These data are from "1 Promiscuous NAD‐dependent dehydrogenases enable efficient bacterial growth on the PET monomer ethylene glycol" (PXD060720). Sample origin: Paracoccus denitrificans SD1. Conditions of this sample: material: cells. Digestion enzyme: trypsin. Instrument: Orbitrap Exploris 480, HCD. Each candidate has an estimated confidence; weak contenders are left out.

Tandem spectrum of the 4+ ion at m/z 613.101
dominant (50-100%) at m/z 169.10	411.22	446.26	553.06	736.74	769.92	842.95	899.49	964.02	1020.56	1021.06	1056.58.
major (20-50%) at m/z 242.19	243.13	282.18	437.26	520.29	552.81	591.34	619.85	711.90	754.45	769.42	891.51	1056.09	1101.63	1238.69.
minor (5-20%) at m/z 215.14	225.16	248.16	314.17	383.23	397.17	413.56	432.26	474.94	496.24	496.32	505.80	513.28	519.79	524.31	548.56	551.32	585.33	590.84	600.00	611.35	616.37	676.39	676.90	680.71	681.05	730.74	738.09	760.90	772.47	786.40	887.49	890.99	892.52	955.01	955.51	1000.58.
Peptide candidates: {"LKPALELFDAIHTLDRPSLATK": 0.99}
Formula: C112H185N29O32
Explained intensity: 80%
Cleavages seen: 16 of 21
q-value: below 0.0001
Source protein: Pyridoxal phosphate homeostasis protein (Pden_2762, A1B5Q2)
Position in protein: 84-105
Observed mass: 2448.375 Da
Order not shown by the fragments: L1-K2, P17-A20, T21-K22
Ions assigned:
mz,ion
169.10,PA internal
842.95,y15++
736.74,y20+++
1021.06,y18++ iso1
899.49,y16++
553.06,y20++++ iso1
964.02,y17++
1020.56,y18++
769.92,y14++ iso1
411.22,PALE internal
619.85,y11++
1056.09,y19++
282.18,PAL internal
242.19,b2
552.81,y20++++
769.42,y14++
754.45,y7-H2O
1101.63,y10
243.13,LE internal
711.90,y13++
1238.69,y11
551.32,y10++
248.16,y2
955.51,y17-NH3++
890.99,y16-NH3++
215.14,TL internal
524.31,PALEL internal
772.47,y7
681.05,y18+++ iso1
955.01,y17-H2O++
225.16,b2-NH3
413.56,y11+++
600.00,y16+++
676.90,y12++ iso1
513.28,y14+++
474.94,y13+++
616.37,y6
676.39,y12++
887.49,y8
680.71,y18+++
314.17,ALE internal
1000.58,y9
760.90,y14-NH3++